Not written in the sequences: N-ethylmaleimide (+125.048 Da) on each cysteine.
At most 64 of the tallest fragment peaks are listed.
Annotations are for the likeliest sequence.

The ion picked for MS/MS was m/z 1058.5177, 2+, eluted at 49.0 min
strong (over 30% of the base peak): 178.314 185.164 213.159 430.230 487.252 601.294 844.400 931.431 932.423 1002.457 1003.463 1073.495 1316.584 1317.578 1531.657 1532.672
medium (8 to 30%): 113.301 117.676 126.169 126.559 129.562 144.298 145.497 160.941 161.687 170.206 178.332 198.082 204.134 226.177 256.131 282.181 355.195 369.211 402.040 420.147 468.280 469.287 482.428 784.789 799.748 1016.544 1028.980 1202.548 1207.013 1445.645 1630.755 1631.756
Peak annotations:
204.134	y2
430.230	y4
487.252	y5
601.294	y6
844.400	y8
931.431	y9
1002.457	y10
1073.495	y11
1316.584	y13
1531.657	y15
1630.755	y16
213.159	b2
468.280	b5-H2O
185.164	a2
1003.463	y10+i
1317.578	y13+i
1631.756	y16+i
Candidate: IVVSSVSQDQAASGWNGPEGK
Conf.: very strong, 99%
Other candidates: none
Mods: none
Share of listed intensity explained: 51%
Bonds covered: 12 of 20
Precursor neutral mass: 2115.021 Da
Residues whose order the peaks leave open: I1-V2, V3-S5, S7-Q8, D9-Q10, G14-W15, P18-E19, G20-K21

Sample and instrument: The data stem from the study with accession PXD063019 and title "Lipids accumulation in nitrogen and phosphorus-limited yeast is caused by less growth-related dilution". Organisms in this study: Yarrowia lipolytica and Rhodotorula toruloides. Conditions of this sample: strain: IFO0880; material: cells; method: label-free data-dependent acquisition, Orbitrap Fusion Lumos. The sample was digested using trypsin. The peptide ions were fragmented by HCD.